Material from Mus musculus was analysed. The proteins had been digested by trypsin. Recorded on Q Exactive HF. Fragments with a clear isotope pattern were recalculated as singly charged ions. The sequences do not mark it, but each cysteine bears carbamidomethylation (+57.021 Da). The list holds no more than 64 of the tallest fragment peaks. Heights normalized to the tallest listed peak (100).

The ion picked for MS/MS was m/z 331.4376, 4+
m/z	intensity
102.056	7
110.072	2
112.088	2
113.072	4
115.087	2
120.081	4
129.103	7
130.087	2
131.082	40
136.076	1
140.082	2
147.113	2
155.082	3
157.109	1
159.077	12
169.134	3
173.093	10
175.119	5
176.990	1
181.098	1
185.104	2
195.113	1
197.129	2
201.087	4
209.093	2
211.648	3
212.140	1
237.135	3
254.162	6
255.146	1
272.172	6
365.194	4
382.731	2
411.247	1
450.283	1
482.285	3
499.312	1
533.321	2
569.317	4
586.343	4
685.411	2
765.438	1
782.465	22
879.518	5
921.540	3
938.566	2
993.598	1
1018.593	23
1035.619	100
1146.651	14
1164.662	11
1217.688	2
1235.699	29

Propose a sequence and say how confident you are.
SAEPRPVSARPR
Confidence: 0.99

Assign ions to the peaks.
{"imm E": 102.056, "imm R-NH3": 112.088, "a2": 131.082, "y1-H2O": 157.109, "b2": 159.077, "PV-CO internal": 169.134, "AE-CO internal": 173.093, "y1": 175.119, "PV internal": 197.129, "AE internal": 201.087, "y2-H2O": 254.162, "y2-NH3": 255.146, "y2": 272.172, "y7-H2O++": 382.731, "y3-NH3": 411.247, "PRPV internal": 450.283, "y4-NH3": 482.285, "y4": 499.312, "y5-NH3": 569.317, "y5": 586.343, "y6": 685.411, "y7-NH3": 765.438, "y7": 782.465, "y8-NH3": 921.540, "y8": 938.566, "y9-NH3": 1018.593, "y9": 1035.619, "y10-H2O": 1146.651, "y10": 1164.662, "y11-H2O": 1217.688, "y11": 1235.699}

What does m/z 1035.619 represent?
The identity of the m/z 1035.619 peak is y9: the last 9 residues (PRPVSARPR), charge 1+.